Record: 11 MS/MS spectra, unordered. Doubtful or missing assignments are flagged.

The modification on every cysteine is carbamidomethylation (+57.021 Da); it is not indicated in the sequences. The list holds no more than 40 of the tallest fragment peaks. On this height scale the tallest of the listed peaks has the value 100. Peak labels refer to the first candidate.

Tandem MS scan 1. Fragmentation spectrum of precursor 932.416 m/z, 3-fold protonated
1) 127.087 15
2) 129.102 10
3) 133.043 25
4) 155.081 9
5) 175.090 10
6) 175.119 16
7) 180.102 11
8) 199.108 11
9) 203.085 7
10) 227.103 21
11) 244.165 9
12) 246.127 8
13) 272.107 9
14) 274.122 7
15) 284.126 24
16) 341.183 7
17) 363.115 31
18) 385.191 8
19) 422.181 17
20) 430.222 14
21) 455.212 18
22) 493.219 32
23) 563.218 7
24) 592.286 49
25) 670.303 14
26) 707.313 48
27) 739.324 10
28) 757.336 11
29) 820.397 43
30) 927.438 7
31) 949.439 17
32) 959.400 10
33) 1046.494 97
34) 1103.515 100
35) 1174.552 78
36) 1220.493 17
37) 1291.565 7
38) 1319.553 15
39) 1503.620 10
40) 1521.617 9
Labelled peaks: 175.119 = y1, 422.181 = y3, 493.219 = y4, 592.286 = y5, 707.313 = y6, 820.397 = y7, 949.439 = y8, 1046.494 = y9, 1103.515 = y10, 1174.552 = y11, 203.085 = b2, 363.115 = b3, 1220.493 = b11, 1319.553 = b12, 1521.617 = b14, 1503.620 = b14-H2O, 175.090 = a2, 1291.565 = a12, 127.087 = GP-CO internal, 155.081 = GP internal, 199.108 = PE-CO internal, 227.103 = PE internal, 246.127 = CL-CO internal, 274.122 = CL internal, 284.126 = GPE internal, 341.183 = PDK internal, 455.212 = PELD internal, 670.303 = PDKDVD internal, 133.043 = C(cam) immonium
Top candidate: AMCLSSDPDKDVDSVAGPELDVASCR picked at isotope +1
Estimated confidence: 0.99
PTMs: only the fixed ones
Molecular formula: C112H184N32O45S3
Theoretical neutral mass: 2793.2255 Da
Precursor neutral mass: 2794.226 Da (M+1 peak)
Residues whose order the peaks leave open: A1-M2, L4-D11, D13-S14, S24-C25

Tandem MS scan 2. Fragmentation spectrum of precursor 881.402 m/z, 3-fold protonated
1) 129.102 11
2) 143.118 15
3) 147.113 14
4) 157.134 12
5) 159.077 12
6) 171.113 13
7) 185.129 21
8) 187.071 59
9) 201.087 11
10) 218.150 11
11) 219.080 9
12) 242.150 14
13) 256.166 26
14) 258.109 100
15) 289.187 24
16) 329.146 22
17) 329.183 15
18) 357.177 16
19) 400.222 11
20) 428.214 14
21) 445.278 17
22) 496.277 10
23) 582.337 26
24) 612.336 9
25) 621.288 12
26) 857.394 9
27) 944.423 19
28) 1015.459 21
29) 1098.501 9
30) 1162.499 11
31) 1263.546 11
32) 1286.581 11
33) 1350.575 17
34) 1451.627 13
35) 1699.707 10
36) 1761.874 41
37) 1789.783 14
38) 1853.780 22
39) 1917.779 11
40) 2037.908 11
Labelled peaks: 147.113 = y1, 218.150 = y2, 289.187 = y3, 445.278 = y5, 582.337 = y6, 857.394 = y8, 944.423 = y9, 1015.459 = y10, 1162.499 = y11, 1263.546 = y12, 1350.575 = y13, 1451.627 = y14, 1917.779 = y18, 187.071 = b2, 258.109 = b3, 357.177 = b4, 428.214 = b5, 612.336 = b7, 129.102 = y1-H2O, 1098.501 = y11-CH4SO, 1286.581 = y13-CH4SO, 1853.780 = y18-CH4SO, 2037.908 = y20-CH4SO, 159.077 = a2, 329.183 = a4, 400.222 = a5, 143.118 = AV-CO internal, 157.134 = AL-CO internal, 171.113 = AV internal, 185.129 = AL internal, 201.087 = EA internal, 219.080 = M(ox)A internal, 242.150 = AVA internal, 256.166 = ALA internal
Top candidate: GEAVALAIAM(diox)MTTSTM(ox)ASCDHGVAAK
Estimated confidence: 0.45
Not ruled out: GEAVALAIAMM(diox)TTSTM(ox)ASCDHGVAAK (confidence 0.40)
Positional isomers that this scan does not fully resolve.
Precursor neutral mass: 2641.184 Da

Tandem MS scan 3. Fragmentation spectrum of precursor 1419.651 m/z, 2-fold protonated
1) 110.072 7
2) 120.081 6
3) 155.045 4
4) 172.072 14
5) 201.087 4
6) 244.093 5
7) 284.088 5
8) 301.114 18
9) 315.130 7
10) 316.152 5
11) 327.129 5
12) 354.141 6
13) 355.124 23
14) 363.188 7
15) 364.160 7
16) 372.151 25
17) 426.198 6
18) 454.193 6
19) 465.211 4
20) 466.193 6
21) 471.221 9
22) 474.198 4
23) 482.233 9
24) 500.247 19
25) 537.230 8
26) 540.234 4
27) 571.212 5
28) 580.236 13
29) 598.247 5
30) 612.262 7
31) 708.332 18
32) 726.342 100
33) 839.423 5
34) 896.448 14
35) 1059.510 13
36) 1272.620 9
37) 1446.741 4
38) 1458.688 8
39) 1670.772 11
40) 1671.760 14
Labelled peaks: 363.188 = y3, 500.247 = y4, 726.342 = y6, 839.423 = y7, 896.448 = y8, 1059.510 = y9, 1272.620 = y11, 1458.688 = y13, 1670.772 = y15, 172.072 = b2, 301.114 = b3, 372.151 = b4, 471.221 = b5, 482.233 = y4-H2O, 612.262 = y5-NH3, 708.332 = y6-H2O, 155.045 = b2-NH3, 284.088 = b3-NH3, 354.141 = b4-H2O, 355.124 = b4-NH3, 454.193 = b5-NH3, 201.087 = EA internal, 244.093 = NE internal, 315.130 = NEA internal, 316.152 = SLD internal, 364.160 = PEH internal, 465.211 = PEHT internal, 580.236 = PEHTD internal, 110.072 = H immonium, 120.081 = F immonium
Top candidate: GNEAVSLDFSFPDADNVYGIPEHTDK picked at isotope +1
Estimated confidence: 0.99
PTMs: none
Molecular formula: C125H181N31O45
Theoretical neutral mass: 2836.2828 Da
Precursor neutral mass: 2837.287 Da (M+1 peak)
Residues whose order the peaks leave open: G1-N2, S6-F11, P12-D13, A14-D15, N16-V17, P21-E22, T24-K26

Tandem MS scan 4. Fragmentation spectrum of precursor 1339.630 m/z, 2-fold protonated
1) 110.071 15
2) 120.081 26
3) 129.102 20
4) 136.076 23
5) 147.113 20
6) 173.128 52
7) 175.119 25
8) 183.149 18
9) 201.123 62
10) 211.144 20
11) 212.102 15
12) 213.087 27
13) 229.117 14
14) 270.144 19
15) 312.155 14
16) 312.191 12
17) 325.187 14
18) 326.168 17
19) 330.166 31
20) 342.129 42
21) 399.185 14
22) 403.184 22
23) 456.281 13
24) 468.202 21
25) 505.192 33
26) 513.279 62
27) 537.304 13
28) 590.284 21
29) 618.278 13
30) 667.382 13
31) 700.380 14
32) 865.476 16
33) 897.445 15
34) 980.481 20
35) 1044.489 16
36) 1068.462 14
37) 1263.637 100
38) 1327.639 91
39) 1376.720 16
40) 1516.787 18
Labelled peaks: 147.113 = y1, 537.304 = y4, 897.445 = y7, 1044.489 = y8, 1327.639 = y11, 201.123 = b2, 330.166 = b3, 129.102 = y1-H2O, 980.481 = y8-CH4SO, 1263.637 = y11-CH4SO, 1376.720 = y12-CH4SO, 312.155 = b3-H2O, 399.185 = b4-H2O, 173.128 = a2, 326.168 = LDP internal, 342.129 = PDE internal, 403.184 = SSLD internal, 505.192 = PDEY internal, 618.278 = PDEYL internal, 136.076 = Y immonium
Top candidate: SLESSLDPDEYLPSVM(ox)TCVNYLK picked at isotope +2
Estimated confidence: 0.90
PTMs: oxidation on M16
Molecular formula: C116H182N26O42S2
Theoretical neutral mass: 2675.2346 Da
Precursor neutral mass: 2677.245 Da (M+2 peak)
Residues whose order the peaks leave open: S1-L2, S4-L12, P13-V15, T17-V19, N20-L22

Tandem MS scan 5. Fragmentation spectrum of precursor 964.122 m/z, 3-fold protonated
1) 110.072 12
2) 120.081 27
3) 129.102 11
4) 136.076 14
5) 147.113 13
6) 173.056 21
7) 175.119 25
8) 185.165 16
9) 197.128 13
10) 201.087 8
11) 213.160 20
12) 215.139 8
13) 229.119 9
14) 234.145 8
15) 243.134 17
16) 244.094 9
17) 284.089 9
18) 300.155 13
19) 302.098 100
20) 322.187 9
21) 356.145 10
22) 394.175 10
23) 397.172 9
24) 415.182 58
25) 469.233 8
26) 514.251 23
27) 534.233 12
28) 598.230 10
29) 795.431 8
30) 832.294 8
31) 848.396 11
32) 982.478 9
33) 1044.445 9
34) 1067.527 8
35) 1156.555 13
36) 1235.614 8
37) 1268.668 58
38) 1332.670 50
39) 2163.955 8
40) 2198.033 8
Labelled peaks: 147.113 = y1, 234.145 = y2, 394.175 = y3, 598.230 = y5, 1235.614 = y11, 1332.670 = y12, 2163.955 = y18, 173.056 = b2, 302.098 = b3, 415.182 = b4, 514.251 = b5, 129.102 = y1-H2O, 534.233 = y5-CH4SO, 848.396 = y8-CH4SO, 1268.668 = y12-CH4SO, 284.089 = b3-H2O, 397.172 = b4-H2O, 185.165 = LV-CO internal, 213.160 = LV internal, 215.139 = EL-CO internal, 229.119 = VE internal, 243.134 = EL internal, 300.155 = GEL internal, 110.072 = H immonium, 120.081 = F immonium
Top candidate: DGELVLVEFCEEHPPLISQVGM(ox)CSK picked at isotope +1
Estimated confidence: 0.90
PTMs: oxidation on M22
Molecular formula: C124H197N31O42S3
Theoretical neutral mass: 2888.3395 Da
Precursor neutral mass: 2889.344 Da (M+1 peak)
Residues whose order the peaks leave open: D1-G2, L6-V7, E8-H13, P15-V20, G21-M22

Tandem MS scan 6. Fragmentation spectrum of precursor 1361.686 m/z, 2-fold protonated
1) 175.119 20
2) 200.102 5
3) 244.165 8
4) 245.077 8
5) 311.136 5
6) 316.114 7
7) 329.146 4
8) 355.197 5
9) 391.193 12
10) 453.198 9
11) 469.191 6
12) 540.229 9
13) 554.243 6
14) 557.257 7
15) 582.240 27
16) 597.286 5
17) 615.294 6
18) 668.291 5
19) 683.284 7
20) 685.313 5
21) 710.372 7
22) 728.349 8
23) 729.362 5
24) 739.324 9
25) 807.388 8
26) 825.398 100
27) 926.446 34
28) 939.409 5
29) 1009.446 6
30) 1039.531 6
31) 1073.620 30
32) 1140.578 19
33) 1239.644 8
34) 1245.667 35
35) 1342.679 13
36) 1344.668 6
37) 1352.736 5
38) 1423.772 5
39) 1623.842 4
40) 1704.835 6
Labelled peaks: 244.165 = y2, 728.349 = y6, 825.398 = y7, 926.446 = y8, 1039.531 = y9, 1140.578 = y10, 1239.644 = y11, 1352.736 = y12, 1423.772 = y13, 1623.842 = y15, 557.257 = b5, 685.313 = b6, 355.197 = y3-H2O, 807.388 = y7-H2O, 469.191 = b4-NH3, 540.229 = b5-NH3, 668.291 = b6-NH3, 739.324 = b7-NH3, 939.409 = b9-NH3, 1009.446 = b10-H2O, 200.102 = AQ internal, 245.077 = DE internal, 311.136 = EAQ-H2O internal, 316.114 = DEA internal, 329.146 = EAQ internal, 453.198 = PPEE internal, 582.240 = PPEEE internal
Top candidate: QLDEAQAEAAAEAALVTITPPEEEPK picked at isotope +1
Estimated confidence: 0.90
PTMs: none
Molecular formula: C117H189N29O45
Theoretical neutral mass: 2720.3392 Da
Precursor neutral mass: 2721.357 Da (M+1 peak)
Residues whose order the peaks leave open: Q1-A5, A7-A11, E12-A13, P21-E24, P25-K26

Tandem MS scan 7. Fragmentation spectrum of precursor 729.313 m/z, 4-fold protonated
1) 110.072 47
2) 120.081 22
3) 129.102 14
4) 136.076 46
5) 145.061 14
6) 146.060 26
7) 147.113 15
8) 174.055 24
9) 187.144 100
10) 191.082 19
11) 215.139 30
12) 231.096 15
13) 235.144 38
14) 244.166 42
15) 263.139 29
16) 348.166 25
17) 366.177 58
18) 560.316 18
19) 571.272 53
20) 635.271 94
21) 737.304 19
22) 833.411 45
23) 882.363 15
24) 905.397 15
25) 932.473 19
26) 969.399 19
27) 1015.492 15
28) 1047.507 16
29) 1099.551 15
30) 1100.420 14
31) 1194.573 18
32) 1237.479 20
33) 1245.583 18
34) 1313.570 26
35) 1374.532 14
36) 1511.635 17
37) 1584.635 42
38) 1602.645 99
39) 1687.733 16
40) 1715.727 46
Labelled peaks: 147.113 = y1, 635.271 = y5, 882.363 = y7, 969.399 = y8, 366.177 = b3, 1313.570 = b11, 737.304 = b12^2+, 1602.645 = b13, 1715.727 = b14, 129.102 = y1-H2O, 571.272 = y5-CH4SO, 905.397 = y8-CH4SO, 348.166 = b3-H2O, 1584.635 = b13-H2O, 1687.733 = a14, 145.061 = SG internal, 110.072 = H immonium, 136.076 = Y immonium
Top candidate: EVHPGLYHCGYCELVMSGW(kyn)PDM(ox)EK
Estimated confidence: 0.40
Precursor neutral mass: 2913.223 Da

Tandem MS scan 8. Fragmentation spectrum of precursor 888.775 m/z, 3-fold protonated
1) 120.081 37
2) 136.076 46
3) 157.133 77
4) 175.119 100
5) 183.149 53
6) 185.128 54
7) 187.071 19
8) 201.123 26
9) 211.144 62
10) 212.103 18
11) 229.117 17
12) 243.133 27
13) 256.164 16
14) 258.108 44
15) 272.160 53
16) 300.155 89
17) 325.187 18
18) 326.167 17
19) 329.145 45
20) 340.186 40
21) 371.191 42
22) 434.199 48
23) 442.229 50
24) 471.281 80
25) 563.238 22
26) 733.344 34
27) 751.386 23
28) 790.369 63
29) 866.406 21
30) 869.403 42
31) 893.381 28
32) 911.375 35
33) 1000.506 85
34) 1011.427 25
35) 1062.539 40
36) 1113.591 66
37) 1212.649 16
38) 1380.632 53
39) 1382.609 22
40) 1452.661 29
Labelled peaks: 175.119 = y1, 434.199 = y4, 563.238 = y5, 733.344 = y7, 790.369 = y8, 1000.506 = y10, 1113.591 = y11, 1212.649 = y12, 185.128 = b2, 300.155 = b3, 371.191 = b4, 442.229 = b5, 1452.661 = b14, 869.403 = y9-H2O, 157.133 = a2, 272.160 = a3, 183.149 = PI-CO internal, 187.071 = DA internal, 201.123 = LD-CO internal, 211.144 = PI internal, 212.103 = NP internal, 229.117 = LD internal, 243.133 = LE internal, 256.164 = AAL internal, 258.108 = DAA internal, 325.187 = NPI internal, 136.076 = Y immonium
Top candidate: ALDAALAENPIYDAVILPGGLEGSDR plus an aluminium ion in place of three protons (+23.958 Da), site not determined
Estimated confidence: 0.90
Precursor neutral mass: 2663.303 Da

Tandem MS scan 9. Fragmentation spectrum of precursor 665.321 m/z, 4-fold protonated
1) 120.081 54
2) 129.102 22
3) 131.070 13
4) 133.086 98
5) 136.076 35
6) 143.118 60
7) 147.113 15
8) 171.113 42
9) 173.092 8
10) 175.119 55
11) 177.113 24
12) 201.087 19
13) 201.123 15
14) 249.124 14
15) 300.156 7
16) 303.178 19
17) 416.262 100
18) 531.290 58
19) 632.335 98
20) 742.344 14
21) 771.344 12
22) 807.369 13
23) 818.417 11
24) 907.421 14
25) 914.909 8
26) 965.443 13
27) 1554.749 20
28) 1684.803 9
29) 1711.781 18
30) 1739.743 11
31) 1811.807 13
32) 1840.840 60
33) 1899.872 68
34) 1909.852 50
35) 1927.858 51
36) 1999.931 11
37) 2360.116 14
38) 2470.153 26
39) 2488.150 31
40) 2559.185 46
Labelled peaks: 175.119 = y1, 303.178 = y2, 416.262 = y3, 531.290 = y4, 632.335 = y5, 2488.150 = y21, 2559.185 = y22, 171.113 = b2, 300.156 = b3, 1711.781 = b15, 1840.840 = b16, 1927.858 = b17, 2470.153 = y21-H2O, 1909.852 = b17-H2O, 143.118 = a2, 1899.872 = a17, 173.092 = AE-CO internal, 201.087 = AE internal, 201.123 = VT internal, 120.081 = F immonium
Top candidate: VAEFEELAAFLPQVEESVTDLQR with a calcium ion in place of two protons (+37.947 Da); the site is not settled
Estimated confidence: 0.90
Precursor neutral mass: 2657.255 Da

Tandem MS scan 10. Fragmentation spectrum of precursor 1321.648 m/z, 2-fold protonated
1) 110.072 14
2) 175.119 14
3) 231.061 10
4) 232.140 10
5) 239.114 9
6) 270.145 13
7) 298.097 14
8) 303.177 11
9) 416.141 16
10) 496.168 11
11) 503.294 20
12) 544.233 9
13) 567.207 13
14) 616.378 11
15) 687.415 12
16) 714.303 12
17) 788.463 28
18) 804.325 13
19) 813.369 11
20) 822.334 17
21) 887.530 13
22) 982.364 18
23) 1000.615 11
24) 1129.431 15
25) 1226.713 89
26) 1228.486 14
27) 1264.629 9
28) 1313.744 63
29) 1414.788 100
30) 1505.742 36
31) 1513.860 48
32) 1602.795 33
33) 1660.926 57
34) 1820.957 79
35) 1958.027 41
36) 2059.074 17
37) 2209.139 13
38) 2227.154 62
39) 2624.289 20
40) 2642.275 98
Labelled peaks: 175.119 = y1, 232.140 = y2, 303.177 = y3, 503.294 = y5, 616.378 = y6, 687.415 = y7, 788.463 = y8, 887.530 = y9, 1000.615 = y10, 1226.713 = y12, 1313.744 = y13, 1414.788 = y14, 1513.860 = y15, 1660.926 = y16, 1820.957 = y17, 1958.027 = y18, 2059.074 = y19, 2227.154 = y21, 231.061 = b2, 416.141 = b4, 822.334 = b8, 982.364 = b9, 1129.431 = b10, 2209.139 = y21-H2O, 496.168 = b5-NH3, 567.207 = b6-NH3, 804.325 = b8-H2O, 2642.275 = parent, 239.114 = TH internal, 270.145 = PAT internal, 298.097 = HC internal, 544.233 = HCFV internal, 714.303 = PATHCF internal, 110.072 = H immonium
Top candidate: N(deam)DANPATHCFVTSPELVTALSLAGR
Estimated confidence: 0.75
Not ruled out: NDAN(deam)PATHCFVTSPELVTALSLAGR (confidence 0.15)
Positional isomers that this scan does not fully resolve.
Precursor neutral mass: 2641.281 Da

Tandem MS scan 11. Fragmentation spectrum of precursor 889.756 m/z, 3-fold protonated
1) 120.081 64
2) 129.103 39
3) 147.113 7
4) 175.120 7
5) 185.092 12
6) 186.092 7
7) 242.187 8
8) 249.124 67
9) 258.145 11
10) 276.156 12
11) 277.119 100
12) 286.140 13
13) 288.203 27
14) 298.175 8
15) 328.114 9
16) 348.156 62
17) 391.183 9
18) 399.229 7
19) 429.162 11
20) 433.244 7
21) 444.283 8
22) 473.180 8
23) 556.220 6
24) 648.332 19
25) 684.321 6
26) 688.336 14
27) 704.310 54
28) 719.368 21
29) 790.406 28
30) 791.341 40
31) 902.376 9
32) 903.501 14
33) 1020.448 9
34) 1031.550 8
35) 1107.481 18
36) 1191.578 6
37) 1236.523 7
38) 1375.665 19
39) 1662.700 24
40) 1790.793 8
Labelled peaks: 147.113 = y1, 276.156 = y2, 391.183 = y3, 704.310 = y6, 791.341 = y7, 1020.448 = y9, 1107.481 = y10, 1236.523 = y11, 1662.700 = y15, 1790.793 = y16, 277.119 = b2, 348.156 = b3, 129.103 = y1-H2O, 258.145 = y2-H2O, 902.376 = y8-NH3, 249.124 = a2, 185.092 = SP internal, 242.187 = LK internal, 328.114 = PDD internal, 429.162 = PSED internal, 444.283 = TTLK internal, 120.081 = F immonium
Top candidate: FEALTTTLKPDDVESTQSPSEDEK
Estimated confidence: 0.99
PTMs: none
Molecular formula: C113H179N27O47
Theoretical neutral mass: 2666.2447 Da
Precursor neutral mass: 2666.246 Da
Residues whose order the peaks leave open: F1-E2, L4-L8, P10-V13, T16-Q17, P19-E21

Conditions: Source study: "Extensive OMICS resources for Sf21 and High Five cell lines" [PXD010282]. Species listed for the study: Spodoptera frugiperda and Trichoplusia ni. Enzyme used for proteolysis: trypsin. Peaks come from MaxQuant's processed lists, in which most multiply charged fragments are given as 1+.